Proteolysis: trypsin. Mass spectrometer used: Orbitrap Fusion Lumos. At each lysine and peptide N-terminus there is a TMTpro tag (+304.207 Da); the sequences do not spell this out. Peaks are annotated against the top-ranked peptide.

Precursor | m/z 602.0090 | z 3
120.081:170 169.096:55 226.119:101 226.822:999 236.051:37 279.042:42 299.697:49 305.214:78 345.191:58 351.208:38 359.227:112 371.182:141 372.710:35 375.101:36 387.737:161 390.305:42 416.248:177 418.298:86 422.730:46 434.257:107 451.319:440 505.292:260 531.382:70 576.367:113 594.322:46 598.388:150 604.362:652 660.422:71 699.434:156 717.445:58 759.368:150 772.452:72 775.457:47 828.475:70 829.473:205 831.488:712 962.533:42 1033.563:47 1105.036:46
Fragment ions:
m/z 451.319: y(1)+ +K
m/z 598.388: y(2)+ +F
m/z 299.697: y(2)++
m/z 699.434: y(3)+ +T
m/z 828.475: y(4)+ +E
m/z 434.257: b(1)+ +E
m/z 505.292: b(2)+ +A
m/z 604.362: b(3)+ +V
m/z 772.452: b(5)+ +PA
m/z 829.473: b(6)+ +G
m/z 576.367: a(3)+
m/z 169.096: int(PA)
m/z 226.119: int(PAG)
m/z 120.081: imm(F)
m/z 305.214: intact tag
Candidate sequences:
1. EAVPAGFETFK [99%]
Mods: only the fixed ones | Mass error: -0.7 ppm | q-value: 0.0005 | Order taken from the database: P4-A5